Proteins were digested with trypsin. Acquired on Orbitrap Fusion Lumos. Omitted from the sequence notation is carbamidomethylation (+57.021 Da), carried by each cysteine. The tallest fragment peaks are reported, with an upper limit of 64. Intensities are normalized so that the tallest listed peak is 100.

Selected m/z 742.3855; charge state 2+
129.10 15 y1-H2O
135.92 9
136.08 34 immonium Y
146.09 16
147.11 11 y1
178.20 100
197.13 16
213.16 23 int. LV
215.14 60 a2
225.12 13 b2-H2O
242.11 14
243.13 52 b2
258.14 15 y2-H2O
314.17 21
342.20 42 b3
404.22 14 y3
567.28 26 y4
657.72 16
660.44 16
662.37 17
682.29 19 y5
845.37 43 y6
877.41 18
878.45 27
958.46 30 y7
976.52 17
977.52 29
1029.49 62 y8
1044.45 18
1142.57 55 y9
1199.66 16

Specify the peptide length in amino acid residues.
12 amino acid residues.

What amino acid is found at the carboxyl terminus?
That is lysine (K).

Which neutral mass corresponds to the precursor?
In daltons, 1482.756, from (m/z − 1.00728) × 2.

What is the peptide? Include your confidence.
ELVLALYDYQEK
Match confidence: high, 99%
Runners-up: none

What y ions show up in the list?
y1, y3, y4, y5, y6, y7, y8 and y9.

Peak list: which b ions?
b2 and b3.

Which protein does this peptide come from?
Spectrin alpha chain, non-erythrocytic 1 (SPTAN1, Q13813), residues 970 to 981.